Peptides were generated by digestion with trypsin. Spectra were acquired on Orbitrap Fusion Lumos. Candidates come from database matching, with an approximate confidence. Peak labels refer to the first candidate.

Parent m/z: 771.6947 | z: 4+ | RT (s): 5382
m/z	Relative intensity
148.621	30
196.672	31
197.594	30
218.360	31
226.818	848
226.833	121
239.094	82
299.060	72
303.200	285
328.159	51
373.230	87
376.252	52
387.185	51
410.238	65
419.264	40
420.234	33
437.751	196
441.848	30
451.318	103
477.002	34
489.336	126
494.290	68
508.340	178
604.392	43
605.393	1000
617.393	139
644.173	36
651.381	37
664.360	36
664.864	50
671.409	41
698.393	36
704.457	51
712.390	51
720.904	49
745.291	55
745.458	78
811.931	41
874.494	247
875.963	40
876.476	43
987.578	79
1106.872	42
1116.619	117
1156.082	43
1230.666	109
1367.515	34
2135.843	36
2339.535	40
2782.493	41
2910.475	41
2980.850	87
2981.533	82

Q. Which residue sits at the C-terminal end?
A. Lysine, symbol K.

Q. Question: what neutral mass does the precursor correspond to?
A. First m/z − 1.00728, then × 4: 3082.750 Da.

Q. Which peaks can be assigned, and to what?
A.
y_3 605.393
y_3++ 303.200
b_5 874.494
y_2 508.340
b_3 617.393
b_2 489.336
b_7 1116.619
b_8 1230.666
y_1 451.318
b_6 987.578
b_4 745.458
internal PLAQ 410.238
b_1 376.252
y_4 704.457
internal AQQ 328.159
internal LSGE 387.185
internal PLAQQI 651.381

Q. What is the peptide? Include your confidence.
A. (+304.21)-AIQQQ(+0.98)IENPLAQQILSGELVPGK(+304.21) [almost certain, 98%]

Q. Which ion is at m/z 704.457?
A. At m/z 704.457: y_4, corresponding to the last 4 residues (VPGK), charge 1+.

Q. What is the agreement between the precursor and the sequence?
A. The theoretical m/z is 771.6954, which gives an error of -0.9 ppm.

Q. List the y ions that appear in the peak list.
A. y1, y2, y3 and y4.